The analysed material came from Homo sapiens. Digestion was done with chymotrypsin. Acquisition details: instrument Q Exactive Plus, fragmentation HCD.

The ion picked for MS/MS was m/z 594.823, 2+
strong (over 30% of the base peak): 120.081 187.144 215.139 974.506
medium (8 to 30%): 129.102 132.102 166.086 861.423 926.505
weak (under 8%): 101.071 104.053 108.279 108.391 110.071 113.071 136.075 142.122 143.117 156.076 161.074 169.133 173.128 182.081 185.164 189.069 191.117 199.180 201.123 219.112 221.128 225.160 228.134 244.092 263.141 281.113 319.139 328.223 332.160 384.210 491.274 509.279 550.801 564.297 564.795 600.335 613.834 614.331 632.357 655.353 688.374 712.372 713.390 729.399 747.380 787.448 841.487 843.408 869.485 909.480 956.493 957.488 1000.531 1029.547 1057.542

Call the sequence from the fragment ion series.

Taking the precursor at m/z 594.823 with its charge of 2+, we get a neutral mass of 1187.631 Da.

y series, read from the C-terminus, starting from water plus a proton (19.018):
y1 132.102: +113.084 = L/I
y2 263.141: +131.039 = M
y ion 632.357: +369.216 = an open gap
y ion 747.380: +115.023 = D
y ion 861.423: +114.043 = N
y ion 974.506: +113.083 = L/I
Subtracting the last y ion from MH+: 214.13 = perhaps L/I + T (order unknown)

b ladder (N-terminus first), start = proton (1.007):
b2 215.139: +214.132 = perhaps L/I + T (order unknown)
b3 328.223: +113.084 = L/I
b ion 713.390: +385.167 = an open gap
b ion 869.485: +156.095 = perhaps R, or G + V (order unknown)
b ion 926.505: +57.020 = G
b ion 1057.542: +131.037 = M
From the last b ion to the whole peptide (MH+ - H2O): 113.09 = L/I

Given the precursor mass, the b ion at 713.390 and the y ion at 632.357 break bonds that are 156.10 apart: R

What the steps support is [gap 214.132]LNDR[gap 156.095]GML; they leave the rest open. Leu and Ile weigh the same, so both are written L.

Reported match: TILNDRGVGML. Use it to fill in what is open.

TI accounts for the 214.132 gap (calc. 214.132).
GV accounts for the 156.095 gap (calc. 156.090).
Peptide mass: 1187.633 Da (calculated).

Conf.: firm
Fragment ions:
m/z 187.144: a2+
m/z 974.506: y9+
m/z 215.139: b2+
m/z 861.423: y8+
m/z 926.505: b9+
m/z 132.102: y1+
m/z 104.053: immonium M
m/z 869.485: b8+
m/z 189.069: internal GM
m/z 161.074: internal GM-CO
m/z 747.380: y7+
m/z 263.141: y2+
m/z 1057.542: b10+
m/z 632.357: y6+
m/z 843.408: y8-H2O+
m/z 841.487: a8+
m/z 1029.547: a10+
m/z 957.488: y9-NH3+
m/z 328.223: b3+
m/z 713.390: b6+
m/z 956.493: y9-H2O+
m/z 228.134: internal LN
m/z 909.480: b9-NH3+